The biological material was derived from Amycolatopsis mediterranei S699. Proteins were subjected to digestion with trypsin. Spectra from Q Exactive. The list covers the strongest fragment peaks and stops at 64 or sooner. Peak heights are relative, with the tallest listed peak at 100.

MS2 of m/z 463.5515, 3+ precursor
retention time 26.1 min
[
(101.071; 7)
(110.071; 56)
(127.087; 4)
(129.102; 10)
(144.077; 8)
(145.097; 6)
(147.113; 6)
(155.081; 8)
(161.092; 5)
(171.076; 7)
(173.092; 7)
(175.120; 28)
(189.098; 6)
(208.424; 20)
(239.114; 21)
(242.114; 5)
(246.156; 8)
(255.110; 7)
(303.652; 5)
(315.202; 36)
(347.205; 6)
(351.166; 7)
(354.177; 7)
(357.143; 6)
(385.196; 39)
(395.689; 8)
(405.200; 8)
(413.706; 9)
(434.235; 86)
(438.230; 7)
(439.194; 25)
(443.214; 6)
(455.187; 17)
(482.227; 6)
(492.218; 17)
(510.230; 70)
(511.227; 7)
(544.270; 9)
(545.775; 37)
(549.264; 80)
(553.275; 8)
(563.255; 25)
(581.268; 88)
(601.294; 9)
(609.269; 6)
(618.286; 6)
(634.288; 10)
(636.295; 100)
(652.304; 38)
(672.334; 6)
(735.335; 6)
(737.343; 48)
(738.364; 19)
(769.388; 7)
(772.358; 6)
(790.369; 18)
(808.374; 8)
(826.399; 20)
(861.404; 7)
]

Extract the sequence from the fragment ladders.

The precursor at m/z 463.5515, charge 3+, has a neutral mass of 1387.633 Da.

Beginning at water plus a proton (19.018), read the y ions from the C-terminus:
y1 175.120: +156.102 = R
y2 246.156: +71.036 = A
y3 347.205: +101.049 = T
y4 434.235: +87.030 = S
y5 549.264: +115.029 = D
y6 636.295: +87.031 = S
y7 737.343: +101.048 = T
y8 808.374: +71.031 = A
Spacing between the final y ion and MH+: 580.27 = an unassigned stretch

Beginning at a proton (1.007), read the b ions from the N-terminus:
b2 239.114: +238.107 = a gap, perhaps H + T
b4 439.194: +200.080 = a gap, perhaps A + E
b5 510.230: +71.036 = A
b6 581.268: +71.038 = A
b7 652.304: +71.036 = A

What the steps support is {238.107}{200.080}AAATSDSTAR; they leave the rest open.

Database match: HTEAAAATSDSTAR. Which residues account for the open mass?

- HT: calculated 238.107, observed 238.107
- EA: calculated 200.080, observed 200.080
Calculated mass 1387.633 Da; observed 1387.633 Da.

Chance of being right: 0.99
Peak identities:
* 110.07 = Imm-H
* 145.10 = int AT-CO
* 155.08 = int AT-H2O
* 173.09 = int AT
* 175.12 = y1
* 239.11 = b2
* 246.16 = y2
* 347.21 = y3
* 395.69 = y8-H2O^2
* 434.24 = y4
* 439.19 = b4
* 492.22 = b5-H2O
* 510.23 = b5
* 549.26 = y5
* 553.28 = a6
* 563.26 = b6-H2O
* 581.27 = b6
* 618.29 = y6-H2O
* 634.29 = b7-H2O
* 636.30 = y6
* 652.30 = b7
* 735.34 = b8-H2O
* 737.34 = y7
* 790.37 = y8-H2O
* 808.37 = y8
* 861.40 = y9-H2O